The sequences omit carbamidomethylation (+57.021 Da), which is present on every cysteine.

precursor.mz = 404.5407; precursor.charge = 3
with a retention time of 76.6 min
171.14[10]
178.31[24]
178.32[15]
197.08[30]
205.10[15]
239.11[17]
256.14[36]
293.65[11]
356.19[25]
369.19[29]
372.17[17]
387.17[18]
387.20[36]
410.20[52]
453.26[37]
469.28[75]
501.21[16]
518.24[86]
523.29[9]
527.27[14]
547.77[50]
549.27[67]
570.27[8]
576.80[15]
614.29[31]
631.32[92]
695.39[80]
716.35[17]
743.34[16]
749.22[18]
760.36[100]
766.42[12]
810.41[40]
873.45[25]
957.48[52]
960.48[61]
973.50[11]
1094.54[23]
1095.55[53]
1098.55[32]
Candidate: THFDLELSHL, probability 0.99
Modifications: none
Chemical formula: C55H82N14O17
Calculated mass: 1210.5982 Da
Explained intensity: 74%
Backbone bonds with an ion: 9 of 9
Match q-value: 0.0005
Source protein: Mannan-binding lectin serine protease 2 (MASP2, O00187)
Precursor neutral mass: 1210.600 Da
Peak assignments: y3 (356.19), y4 (469.28), y8 (973.50), z4 (453.26), z6 (695.39), z7 (810.41), z8 (957.48), z9 (1094.54), z9^2+ (547.77), b2 (239.11), b4 (501.21), b5 (614.29), b6 (743.34), b6^2+ (372.17), c2 (256.14), c4 (518.24), c5 (631.32), c6 (760.36), c7 (873.45), c8 (960.48), c9^2+ (549.27), z9+H (1095.55)

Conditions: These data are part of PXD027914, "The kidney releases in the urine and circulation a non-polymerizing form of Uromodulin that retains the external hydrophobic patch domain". Biological source: Homo sapiens. Sample details: method: Orbitrap Fusion Lumos, chymotrypsin digest, EThcD. Proteins were cut into peptides with chymotrypsin. The fragmentation method was EThcD.